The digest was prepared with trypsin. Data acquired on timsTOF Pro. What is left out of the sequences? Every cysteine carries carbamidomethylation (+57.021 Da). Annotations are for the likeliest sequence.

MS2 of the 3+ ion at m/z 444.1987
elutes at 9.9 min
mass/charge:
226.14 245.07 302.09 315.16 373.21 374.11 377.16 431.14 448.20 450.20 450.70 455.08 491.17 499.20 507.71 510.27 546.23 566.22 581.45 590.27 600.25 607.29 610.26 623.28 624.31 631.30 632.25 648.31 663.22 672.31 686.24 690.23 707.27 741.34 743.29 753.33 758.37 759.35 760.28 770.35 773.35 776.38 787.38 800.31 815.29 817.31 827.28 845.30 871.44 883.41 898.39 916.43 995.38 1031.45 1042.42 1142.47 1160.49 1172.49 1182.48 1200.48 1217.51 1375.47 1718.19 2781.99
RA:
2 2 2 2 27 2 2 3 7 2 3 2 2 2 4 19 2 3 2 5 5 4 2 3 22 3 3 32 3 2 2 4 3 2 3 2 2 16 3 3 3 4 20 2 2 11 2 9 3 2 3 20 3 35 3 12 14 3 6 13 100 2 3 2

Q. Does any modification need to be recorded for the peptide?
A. No, none to report.

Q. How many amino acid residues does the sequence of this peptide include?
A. The peptide has 11 residues.

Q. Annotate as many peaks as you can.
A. 373.21 y3 | 374.11 int. EDE | 431.14 int. GEDE | 450.20 y7-NH3++ | 507.71 y8-NH3++ | 510.27 y4 | 600.25 y10-H2O++ | 607.29 y5-NH3 | 624.31 y5 | 770.35 y6-NH3 | 787.38 y6 | 916.43 y7 | 1031.45 y8 | 1142.47 y9-H2O | 1160.49 y9 | 1200.48 y10-NH3 | 1217.51 y10

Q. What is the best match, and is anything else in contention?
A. LGEDEYNHPTR 0.99

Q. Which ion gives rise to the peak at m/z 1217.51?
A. The ion y10 gives the peak at m/z 1217.51; it corresponds to the last 10 residues (GEDEYNHPTR), charge 1+.